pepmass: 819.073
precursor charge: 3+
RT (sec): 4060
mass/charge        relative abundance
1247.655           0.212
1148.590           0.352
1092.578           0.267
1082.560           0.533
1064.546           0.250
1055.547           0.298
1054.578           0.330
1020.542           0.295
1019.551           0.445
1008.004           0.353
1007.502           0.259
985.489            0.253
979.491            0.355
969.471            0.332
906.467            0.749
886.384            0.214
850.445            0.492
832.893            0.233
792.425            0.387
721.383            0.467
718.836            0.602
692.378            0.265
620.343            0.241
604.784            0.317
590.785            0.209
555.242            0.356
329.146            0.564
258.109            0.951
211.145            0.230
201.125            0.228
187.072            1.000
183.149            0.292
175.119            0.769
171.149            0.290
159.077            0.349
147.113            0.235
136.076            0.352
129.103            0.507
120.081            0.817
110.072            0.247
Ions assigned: {"y(1)": 175.119, "y(6)": 620.343, "y(7)": 721.383, "y(8)": 792.425, "y(9)": 906.467, "y(10)": 1019.551, "y(11)": 1148.590, "y(12)": 1247.655, "y(20)^2+": 1007.502, "b(2)": 187.072, "b(3)": 258.109, "b(4)": 329.146, "a(2)": 159.077, "internal-VT": 201.125, "y(20)^2+ isotope": 1008.004}
Proposed peptide: DAAALTADAVTAVVELNATSSTAVR, carrying a potassium ion in place of a proton (+37.956 Da) at an undetermined site - 0.90
From protein: VWFA domain-containing protein (CFC21_095037, A0A9R1LPB3)

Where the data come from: organism=Triticum aestivum. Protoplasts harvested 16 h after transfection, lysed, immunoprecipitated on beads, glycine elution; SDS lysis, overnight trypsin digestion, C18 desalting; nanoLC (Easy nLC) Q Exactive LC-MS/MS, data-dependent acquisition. Recorded for this sample: material: protoplasts; genotype: transient expression of TaSGT1-GFP; treatment: bait TaSGT1-GFP; time: 16 h after transfection; extract: immunoprecipitation eluate. Digestion: trypsin. Ion dissociation was performed by HCD.